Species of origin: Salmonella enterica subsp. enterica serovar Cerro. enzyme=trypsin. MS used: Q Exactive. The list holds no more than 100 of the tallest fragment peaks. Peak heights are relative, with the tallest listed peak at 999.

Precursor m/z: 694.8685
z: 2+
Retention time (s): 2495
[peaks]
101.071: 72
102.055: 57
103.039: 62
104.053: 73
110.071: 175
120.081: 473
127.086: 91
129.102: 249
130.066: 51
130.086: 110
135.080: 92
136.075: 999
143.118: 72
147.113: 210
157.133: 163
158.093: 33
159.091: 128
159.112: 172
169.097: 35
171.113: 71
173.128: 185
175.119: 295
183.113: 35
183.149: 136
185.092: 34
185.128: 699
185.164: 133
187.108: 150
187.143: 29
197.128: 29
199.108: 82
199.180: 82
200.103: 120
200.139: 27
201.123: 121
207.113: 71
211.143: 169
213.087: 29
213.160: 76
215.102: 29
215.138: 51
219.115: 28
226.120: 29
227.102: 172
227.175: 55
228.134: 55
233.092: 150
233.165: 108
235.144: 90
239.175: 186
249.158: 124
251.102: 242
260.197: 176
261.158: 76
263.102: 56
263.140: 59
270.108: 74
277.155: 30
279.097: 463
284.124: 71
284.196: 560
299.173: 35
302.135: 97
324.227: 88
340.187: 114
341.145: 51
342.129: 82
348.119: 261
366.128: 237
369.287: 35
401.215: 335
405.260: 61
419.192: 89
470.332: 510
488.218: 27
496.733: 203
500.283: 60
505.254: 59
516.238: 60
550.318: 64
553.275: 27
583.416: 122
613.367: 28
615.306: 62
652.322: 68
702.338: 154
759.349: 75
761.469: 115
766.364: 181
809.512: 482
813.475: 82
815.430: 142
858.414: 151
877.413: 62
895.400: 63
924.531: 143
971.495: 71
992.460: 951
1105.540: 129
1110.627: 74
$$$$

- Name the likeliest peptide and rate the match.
  YDSVDPELPLLK, probability 99%

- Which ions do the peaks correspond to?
  m/z 136.075: Imm-Y
m/z 470.332: y_4
m/z 809.512: y_7
m/z 279.097: b_2
m/z 348.119: b_3-H2O
m/z 129.102: y_1-H2O
m/z 251.102: a_2
m/z 366.128: b_3
m/z 147.113: y_1
m/z 260.197: y_2
m/z 924.531: y_8
m/z 583.416: y_5
m/z 340.187: int PEL
m/z 130.086: y_1-NH3
m/z 302.135: int DSV
m/z 324.227: int LPL
m/z 342.129: int DPE
m/z 284.124: int DSV-H2O
m/z 550.318: int PELPL
m/z 405.260: y_7²⁺
m/z 102.055: Imm-E

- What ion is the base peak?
  m/z 136.075 is assigned as Imm-Y, that is, the immonium ion of tyrosine.

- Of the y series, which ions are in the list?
  y1, y2, y4, y5, y7 and y8.